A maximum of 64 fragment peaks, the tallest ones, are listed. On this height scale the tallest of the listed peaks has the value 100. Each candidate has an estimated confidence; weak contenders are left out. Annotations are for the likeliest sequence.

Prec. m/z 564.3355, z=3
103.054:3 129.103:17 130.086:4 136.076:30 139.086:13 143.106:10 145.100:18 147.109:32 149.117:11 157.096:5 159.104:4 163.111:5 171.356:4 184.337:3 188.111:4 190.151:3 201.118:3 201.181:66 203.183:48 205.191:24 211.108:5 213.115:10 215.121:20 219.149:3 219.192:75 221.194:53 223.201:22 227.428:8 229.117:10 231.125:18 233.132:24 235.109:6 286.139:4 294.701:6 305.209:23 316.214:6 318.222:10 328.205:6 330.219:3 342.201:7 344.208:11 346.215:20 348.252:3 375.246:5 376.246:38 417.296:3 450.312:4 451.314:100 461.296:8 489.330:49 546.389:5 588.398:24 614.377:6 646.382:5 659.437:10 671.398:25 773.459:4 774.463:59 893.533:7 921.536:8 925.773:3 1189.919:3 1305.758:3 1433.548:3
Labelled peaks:
y1 +K(itraq8): 451.31
y2 +Y: 614.38
y3 +G: 671.40
b1 +(itraq8)-A: 376.25
b2 +L: 489.33
b3 +V: 588.40
b4 +A: 659.44
b5 +D: 774.46
b6 +F: 921.54
a1: 348.25
a6: 893.53
internal VAD: 286.14
immonium Y: 136.08
tag ion: 305.21
Possible identities:
1. (itraq8)-ALVADFVGYK(itraq8)	secure
PTMs: an iTRAQ 8-plex tag on the N-terminus and an iTRAQ 8-plex tag on K10 | Formula: C66[13C]14H127N17[15N]2O20 | Precursor mass error: -4.0 ppm | Intensity explained: 37% | Bonds covered: 9 of 9 | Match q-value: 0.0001 | Precursor neutral mass: 1689.985 Da

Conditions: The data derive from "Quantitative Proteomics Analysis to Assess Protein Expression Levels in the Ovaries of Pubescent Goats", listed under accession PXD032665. Organism of origin: Capra hircus. The sample: strain: Anhui white goat; material: ovary; itraq mix: prepubertal and pubertal ovaries. Cleaved with trypsin. Instrument = Q Exactive HF.